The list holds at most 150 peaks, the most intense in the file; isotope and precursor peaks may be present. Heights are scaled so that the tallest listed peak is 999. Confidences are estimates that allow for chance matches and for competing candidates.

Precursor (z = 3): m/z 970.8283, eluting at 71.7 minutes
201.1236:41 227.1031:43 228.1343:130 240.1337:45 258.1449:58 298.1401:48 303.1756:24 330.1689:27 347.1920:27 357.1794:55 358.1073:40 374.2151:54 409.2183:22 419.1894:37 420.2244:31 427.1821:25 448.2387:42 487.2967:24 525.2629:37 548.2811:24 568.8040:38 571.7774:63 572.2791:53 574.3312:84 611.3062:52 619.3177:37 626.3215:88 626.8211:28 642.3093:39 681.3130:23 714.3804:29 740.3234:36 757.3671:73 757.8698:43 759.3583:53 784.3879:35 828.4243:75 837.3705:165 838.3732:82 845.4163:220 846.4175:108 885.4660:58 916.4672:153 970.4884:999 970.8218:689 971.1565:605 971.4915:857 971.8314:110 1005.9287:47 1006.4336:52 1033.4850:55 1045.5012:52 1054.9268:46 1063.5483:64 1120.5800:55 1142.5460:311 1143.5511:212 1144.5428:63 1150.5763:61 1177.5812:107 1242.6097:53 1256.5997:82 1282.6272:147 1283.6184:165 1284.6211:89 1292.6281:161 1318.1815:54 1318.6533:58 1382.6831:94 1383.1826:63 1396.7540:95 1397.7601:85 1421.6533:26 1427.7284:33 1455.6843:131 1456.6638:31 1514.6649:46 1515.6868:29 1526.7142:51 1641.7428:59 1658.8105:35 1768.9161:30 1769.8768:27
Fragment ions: {"420.2244": "y3 +SWK", "548.2811": "y4 +Q", "619.3177": "y5 +A", "845.4163": "y7 +PE", "916.4672": "y8 +A", "1045.5012": "y9 +E", "1142.5460": "y10 +P", "571.7774": "y10++", "1256.5997": "y11 +N", "1514.6649": "y13 +EE", "228.1343": "b2 +VQ", "357.1794": "b3 +E", "1768.9161": "b15", "1382.6831": "b24++", "298.1401": "int PEA", "330.1689": "int LSE", "427.1821": "int EAPE", "572.2791": "y10++ 13C", "846.4175": "y7 13C", "1143.5511": "y10 13C", "1383.1826": "b24++ 13C"}
Possible peptides:
  VQELKDKLSELLEENPEAPEAQSWK: 0.99
Modifications: none; Elemental formula: C128H204N32O45; Calculated mass: 2909.4658 Da; Bonds covered: 12 of 24; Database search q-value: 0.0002; Taxon: Mus musculus; Residues whose order the peaks leave open: V1-Q2, L4-L12, P19-E20, S23-W24

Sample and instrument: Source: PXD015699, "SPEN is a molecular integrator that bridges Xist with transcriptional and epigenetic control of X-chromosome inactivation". Sample from Mus musculus. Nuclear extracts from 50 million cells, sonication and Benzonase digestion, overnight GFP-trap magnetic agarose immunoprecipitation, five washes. The sample: material: nuclear extract; extract: GFP-trap immunoprecipitate. The enzyme used for digestion was trypsin. The mass spectrometer used was Q Exactive HF-X, with HCD as the fragmentation method.